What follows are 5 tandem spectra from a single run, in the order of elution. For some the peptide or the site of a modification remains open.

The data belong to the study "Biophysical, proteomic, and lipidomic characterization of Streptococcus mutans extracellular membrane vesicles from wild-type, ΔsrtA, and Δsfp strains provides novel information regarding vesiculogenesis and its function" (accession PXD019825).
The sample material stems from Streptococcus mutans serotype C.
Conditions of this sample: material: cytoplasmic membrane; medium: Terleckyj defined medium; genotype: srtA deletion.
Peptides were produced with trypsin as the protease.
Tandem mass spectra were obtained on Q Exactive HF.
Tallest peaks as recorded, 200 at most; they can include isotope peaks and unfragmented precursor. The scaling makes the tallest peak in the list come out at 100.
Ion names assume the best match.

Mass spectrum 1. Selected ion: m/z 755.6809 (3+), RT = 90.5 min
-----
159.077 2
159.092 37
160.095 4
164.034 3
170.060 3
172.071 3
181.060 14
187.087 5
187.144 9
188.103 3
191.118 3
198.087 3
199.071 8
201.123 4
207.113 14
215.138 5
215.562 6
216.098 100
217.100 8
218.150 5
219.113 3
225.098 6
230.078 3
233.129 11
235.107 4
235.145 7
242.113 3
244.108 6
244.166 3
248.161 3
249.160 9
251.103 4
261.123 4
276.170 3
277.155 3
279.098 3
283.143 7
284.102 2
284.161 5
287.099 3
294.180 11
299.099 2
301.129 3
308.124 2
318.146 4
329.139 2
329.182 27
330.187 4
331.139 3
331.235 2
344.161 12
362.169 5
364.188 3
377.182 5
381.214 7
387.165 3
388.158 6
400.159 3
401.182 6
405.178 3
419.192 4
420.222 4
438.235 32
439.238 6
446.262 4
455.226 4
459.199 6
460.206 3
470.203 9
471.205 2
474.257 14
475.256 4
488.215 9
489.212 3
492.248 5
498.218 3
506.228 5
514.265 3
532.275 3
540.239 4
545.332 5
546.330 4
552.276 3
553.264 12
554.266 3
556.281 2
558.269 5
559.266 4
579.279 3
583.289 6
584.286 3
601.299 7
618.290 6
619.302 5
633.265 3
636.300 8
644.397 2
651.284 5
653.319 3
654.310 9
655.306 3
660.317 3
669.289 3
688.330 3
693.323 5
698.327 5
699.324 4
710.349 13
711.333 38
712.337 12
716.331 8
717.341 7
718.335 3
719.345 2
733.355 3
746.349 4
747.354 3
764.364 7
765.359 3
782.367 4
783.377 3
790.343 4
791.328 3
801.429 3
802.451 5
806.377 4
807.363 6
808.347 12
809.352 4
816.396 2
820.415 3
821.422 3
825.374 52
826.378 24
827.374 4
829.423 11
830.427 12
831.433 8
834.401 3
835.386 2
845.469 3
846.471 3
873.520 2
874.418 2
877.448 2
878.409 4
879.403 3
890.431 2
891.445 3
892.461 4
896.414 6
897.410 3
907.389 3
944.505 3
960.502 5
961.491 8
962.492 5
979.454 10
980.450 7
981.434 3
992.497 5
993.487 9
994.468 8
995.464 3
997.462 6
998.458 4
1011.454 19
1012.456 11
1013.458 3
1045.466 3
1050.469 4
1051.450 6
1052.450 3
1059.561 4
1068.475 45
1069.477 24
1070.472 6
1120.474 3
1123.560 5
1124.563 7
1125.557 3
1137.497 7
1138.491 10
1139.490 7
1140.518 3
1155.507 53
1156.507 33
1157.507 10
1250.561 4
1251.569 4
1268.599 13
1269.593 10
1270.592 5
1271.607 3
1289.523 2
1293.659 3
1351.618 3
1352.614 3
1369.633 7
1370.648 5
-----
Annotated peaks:
| m/z | ion |
|---|---|
| 294.180 | y2 |
| 381.214 | y3 |
| 438.235 | y4 |
| 553.264 | y5 |
| 654.310 | y6 |
| 711.333 | y7 |
| 825.374 | y8 |
| 1011.454 | y9 |
| 506.228 | y9++ |
| 1068.475 | y10 |
| 1155.507 | y11 |
| 1268.599 | y12 |
| 1369.633 | y13 |
| 216.098 | b2 |
| 329.182 | b3 |
| 492.248 | b4 |
| 579.279 | b5 |
| 636.300 | b6 |
| 733.355 | b7 |
| 896.414 | b8 |
| 997.462 | b9 |
| 276.170 | y2-H2O |
| 277.155 | y2-NH3 |
| 364.188 | y3-NH3 |
| 420.222 | y4-H2O |
| 693.323 | y7-H2O |
| 807.363 | y8-H2O |
| 808.347 | y8-NH3 |
| 1050.469 | y10-H2O |
| 1051.450 | y10-NH3 |
| 1137.497 | y11-H2O |
| 1138.491 | y11-NH3 |
| 1351.618 | y13-H2O |
| 1352.614 | y13-NH3 |
| 806.377 | y15-H2O++ |
| 835.386 | y16-NH3++ |
| 198.087 | b2-H2O |
| 199.071 | b2-NH3 |
| 618.290 | b6-H2O |
| 716.331 | b7-NH3 |
| 878.409 | b8-H2O |
| 979.454 | b9-H2O |
| 188.103 | a2 |
| 159.077 | internal GT |
| 172.071 | internal NG |
| 187.144 | internal TL-CO |
| 201.123 | internal LS |
| 207.113 | internal SF-CO |
| 215.138 | internal TL |
| 233.129 | internal PY-CO |
| 235.107 | internal SF |
| 242.113 | internal SGP |
| 244.108 | internal GW |
| 251.103 | internal YS |
| 261.123 | internal PY |
| 301.129 | internal WN |
| 308.124 | internal YSG |
| 318.146 | internal GPY |
| 331.139 | internal SGW |
| 344.161 | internal PYT-H2O |
| 362.169 | internal PYT |
| 405.178 | internal YSGP |
| 419.192 | internal GPYT |
| 459.199 | internal WNGT |
| 475.256 | internal PYTL |
| 159.092 | immonium W |
| 160.095 | immonium W isotope |
| 217.100 | b2 isotope |
| 330.187 | b3 isotope |
| 439.238 | y4 isotope |
| 460.206 | internal WNGT isotope |
| 554.266 | y5 isotope |
| 712.337 | y7 isotope |
| 717.341 | b7-NH3 isotope |
| 809.352 | y8-NH3 isotope |
| 826.378 | y8 isotope |
| 827.374 | y8 2nd isotope |
| 897.410 | b8 isotope |
| 980.450 | b9-H2O isotope |
| 998.458 | b9 isotope |
| 1012.456 | y9 isotope |
| 1013.458 | y9 2nd isotope |
| 1052.450 | y10-NH3 isotope |
| 1069.477 | y10 isotope |
| 1070.472 | y10 2nd isotope |
| 1139.490 | y11-NH3 isotope |
| 1156.507 | y11 isotope |
| 1157.507 | y11 2nd isotope |
| 1269.593 | y12 isotope |
| 1270.592 | y12 2nd isotope |
| 1370.648 | y13 isotope |
Best hit: SQIYSGPYTLSGWNGTN(deam)GSFK, probability 0.99
Calculated monoisotopic mass: 2264.0386 Da
Matched intensity: 66%

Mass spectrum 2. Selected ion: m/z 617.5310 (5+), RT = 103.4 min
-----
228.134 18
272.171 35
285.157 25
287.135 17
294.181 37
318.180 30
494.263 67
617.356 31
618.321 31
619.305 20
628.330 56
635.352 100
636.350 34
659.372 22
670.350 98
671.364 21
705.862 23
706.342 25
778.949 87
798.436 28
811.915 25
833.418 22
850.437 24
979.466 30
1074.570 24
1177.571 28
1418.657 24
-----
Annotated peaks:
| m/z | ion |
|---|---|
| 294.181 | y2 |
| 494.263 | y4 |
| 850.437 | y7 |
| 979.466 | y8 |
| 1177.571 | y10 |
| 628.330 | b6 |
| 798.436 | b8 |
| 833.418 | y7-NH3 |
| 285.157 | internal AVN |
| 287.135 | internal TGQ |
Best hit: VKN(deam)GDIVAVNGITGQVIINPTEDQIAEFK, probability 0.90
Calculated monoisotopic mass: 3082.6186 Da
Matched intensity: 34%

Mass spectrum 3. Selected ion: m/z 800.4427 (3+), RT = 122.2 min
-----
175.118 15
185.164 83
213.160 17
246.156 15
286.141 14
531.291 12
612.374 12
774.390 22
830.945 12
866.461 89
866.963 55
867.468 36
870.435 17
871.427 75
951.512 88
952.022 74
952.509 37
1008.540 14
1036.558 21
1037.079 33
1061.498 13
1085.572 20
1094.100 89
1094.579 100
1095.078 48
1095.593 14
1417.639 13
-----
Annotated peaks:
| m/z | ion |
|---|---|
| 175.118 | y1 |
| 246.156 | y2 |
| 531.291 | y4 |
| 774.390 | y14++ |
| 830.945 | y15++ |
| 866.461 | y16++ |
| 951.512 | y18++ |
| 1036.558 | y20++ |
| 1094.100 | y21++ |
| 213.160 | b2 |
| 1085.572 | y21-NH3++ |
| 185.164 | a2 |
| 286.141 | internal LN(deam)G |
| 866.963 | y16++ isotope |
| 867.468 | y16++ 2nd isotope |
| 952.022 | y18++ isotope |
Best hit: VLN(deam)GLGIAIISTSEGLLTDREAR, probability 0.30

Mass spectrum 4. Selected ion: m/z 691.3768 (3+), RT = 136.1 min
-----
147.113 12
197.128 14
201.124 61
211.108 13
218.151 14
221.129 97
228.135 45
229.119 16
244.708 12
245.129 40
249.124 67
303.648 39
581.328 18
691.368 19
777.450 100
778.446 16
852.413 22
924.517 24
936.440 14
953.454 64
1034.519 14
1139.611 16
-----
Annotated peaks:
| m/z | ion |
|---|---|
| 147.113 | y1 |
| 581.328 | y5 |
| 777.450 | y7 |
| 924.517 | y8 |
| 1139.611 | y10 |
| 249.124 | b2 |
| 221.129 | a2 |
| 197.128 | internal VP |
| 201.124 | internal LS |
| 228.135 | internal VAG |
| 245.129 | internal PF |
| 778.446 | y7 isotope |
Best hit: TFVPFVAGLSQFPVSSFIK at M+1, probability 0.90
Calculated monoisotopic mass: 2070.1190 Da
Matched intensity: 69%

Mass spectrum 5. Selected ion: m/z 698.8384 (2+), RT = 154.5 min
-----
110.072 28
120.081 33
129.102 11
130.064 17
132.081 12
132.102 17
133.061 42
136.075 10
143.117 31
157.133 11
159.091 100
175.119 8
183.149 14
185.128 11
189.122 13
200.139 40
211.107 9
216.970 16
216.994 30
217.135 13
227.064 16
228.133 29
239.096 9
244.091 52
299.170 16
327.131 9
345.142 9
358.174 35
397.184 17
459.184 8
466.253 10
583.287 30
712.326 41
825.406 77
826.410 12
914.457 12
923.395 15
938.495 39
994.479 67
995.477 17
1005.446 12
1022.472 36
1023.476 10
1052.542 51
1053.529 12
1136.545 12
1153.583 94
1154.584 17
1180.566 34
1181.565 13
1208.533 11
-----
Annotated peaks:
| m/z | ion |
|---|---|
| 132.102 | y1 |
| 189.122 | y2 |
| 712.326 | y6 |
| 825.406 | y7 |
| 938.495 | y8 |
| 1052.542 | y9 |
| 1153.583 | y10 |
| 244.091 | b2 |
| 345.142 | b3 |
| 459.184 | b4 |
| 923.395 | b8 |
| 1022.472 | b9 |
| 1208.533 | b10 |
| 1136.545 | y10-NH3 |
| 227.064 | b2-NH3 |
| 327.131 | b3-H2O |
| 1005.446 | b9-NH3 |
| 994.479 | a9 |
| 200.139 | internal NI-CO |
| 228.133 | internal NI |
| 159.091 | immonium W |
| 826.410 | y7 isotope |
| 995.477 | a9 isotope |
| 1023.476 | b9 isotope |
| 1154.584 | y10 isotope |
Best hit: DQTNILESVWGL + a sodium ion in place of a proton (+21.982 Da) (site open), probability 0.90